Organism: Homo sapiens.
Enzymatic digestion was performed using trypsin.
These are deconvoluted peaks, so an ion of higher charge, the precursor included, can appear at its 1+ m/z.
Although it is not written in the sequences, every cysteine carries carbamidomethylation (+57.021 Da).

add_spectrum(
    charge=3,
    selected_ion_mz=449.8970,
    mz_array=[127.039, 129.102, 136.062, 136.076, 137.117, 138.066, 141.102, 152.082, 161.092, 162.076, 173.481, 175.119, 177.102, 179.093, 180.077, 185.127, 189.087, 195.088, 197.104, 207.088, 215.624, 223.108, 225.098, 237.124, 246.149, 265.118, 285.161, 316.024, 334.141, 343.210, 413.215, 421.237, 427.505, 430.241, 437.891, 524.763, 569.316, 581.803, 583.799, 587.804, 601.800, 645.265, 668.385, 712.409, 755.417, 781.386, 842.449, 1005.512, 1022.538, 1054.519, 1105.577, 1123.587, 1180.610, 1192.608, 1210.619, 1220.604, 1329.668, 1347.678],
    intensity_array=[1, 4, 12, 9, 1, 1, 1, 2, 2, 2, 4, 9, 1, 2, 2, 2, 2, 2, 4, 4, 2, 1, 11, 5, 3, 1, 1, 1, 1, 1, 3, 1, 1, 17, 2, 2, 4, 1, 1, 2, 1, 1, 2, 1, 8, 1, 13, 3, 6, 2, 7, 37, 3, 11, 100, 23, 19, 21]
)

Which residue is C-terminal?
That is arginine (R).

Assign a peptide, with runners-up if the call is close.
#1 HSTYSSVRPASR | very strong, 99%

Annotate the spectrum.
1210.619 y11, 1123.587 y10, 1347.678 prec, 430.241 y4, 842.449 y8-NH3, 1192.608 y11-H2O, 225.098 b2, 136.076 imm(Y), 175.119 y1, 755.417 y7-NH3, 1105.577 y10-H2O, 1022.538 y9, 237.124 internal TY-CO, 569.316 y5-NH3, 207.088 b2-H2O, 197.104 a2, 1005.512 y9-NH3, 413.215 y4-NH3, 668.385 y6-NH3, 161.092 internal ST-CO, 189.087 internal ST, 215.624 y4^2+, 343.210 y6^2+, 645.265 b6-H2O, 421.237 y8-H2O^2+, 285.161 y5-NH3^2+, 265.118 internal TY

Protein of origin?
Cytospin-B (SPECC1, Q5M775), residues 868 to 879.

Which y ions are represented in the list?
y1, y4, y6, y9, y10 and y11.

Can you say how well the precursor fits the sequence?
Error in ppm: 0.0 (calculated m/z 449.8970).